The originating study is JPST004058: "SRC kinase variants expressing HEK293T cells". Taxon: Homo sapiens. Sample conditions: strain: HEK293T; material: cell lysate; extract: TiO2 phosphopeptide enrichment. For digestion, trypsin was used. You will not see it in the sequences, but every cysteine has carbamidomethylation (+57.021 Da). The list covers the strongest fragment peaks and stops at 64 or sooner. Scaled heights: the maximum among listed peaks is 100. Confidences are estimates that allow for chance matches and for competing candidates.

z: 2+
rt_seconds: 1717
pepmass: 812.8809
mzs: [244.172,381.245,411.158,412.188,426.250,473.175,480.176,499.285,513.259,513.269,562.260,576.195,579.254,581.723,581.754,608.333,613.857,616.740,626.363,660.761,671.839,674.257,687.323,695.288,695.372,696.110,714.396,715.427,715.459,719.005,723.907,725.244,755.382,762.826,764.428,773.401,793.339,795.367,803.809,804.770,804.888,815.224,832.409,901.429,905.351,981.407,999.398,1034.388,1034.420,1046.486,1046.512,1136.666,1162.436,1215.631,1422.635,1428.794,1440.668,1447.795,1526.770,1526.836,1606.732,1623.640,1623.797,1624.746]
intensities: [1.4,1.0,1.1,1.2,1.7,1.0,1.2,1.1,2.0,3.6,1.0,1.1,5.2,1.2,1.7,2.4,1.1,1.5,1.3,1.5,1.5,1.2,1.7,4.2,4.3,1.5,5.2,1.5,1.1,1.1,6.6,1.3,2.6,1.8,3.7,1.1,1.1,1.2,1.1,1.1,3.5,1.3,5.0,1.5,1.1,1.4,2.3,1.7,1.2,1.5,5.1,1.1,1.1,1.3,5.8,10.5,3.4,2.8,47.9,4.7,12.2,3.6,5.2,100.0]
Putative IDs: {"SPQLSLS[Phospho]PRPAS[Phospho]PK": "strong, 90%"}
PTMs: phosphorylation on S7 and phosphorylation on S12 | Molecular formula: C64H111N19O26P2 | Share of listed intensity explained: 48% | Backbone bonds with an ion: 6 of 13 | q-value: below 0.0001 | Residues the ladder does not order: S1-P2, Q3-S5, P8-R9, P10-A11, S12-K14
Identified fragments: [(411.158, "y3+"), (579.254, "y5+"), (832.409, "y7+"), (999.398, "y8+"), (1440.668, "y12+"), (513.269, "b5+"), (626.363, "b6+"), (793.339, "b7+"), (1046.512, "b9+"), (901.429, "y8-H3PO4+"), (981.407, "y8-H2O+"), (1422.635, "y12-H2O+"), (671.839, "y12-H3PO4++"), (608.333, "b6-H2O+"), (695.372, "b7-H3PO4+"), (1624.746, "p+")]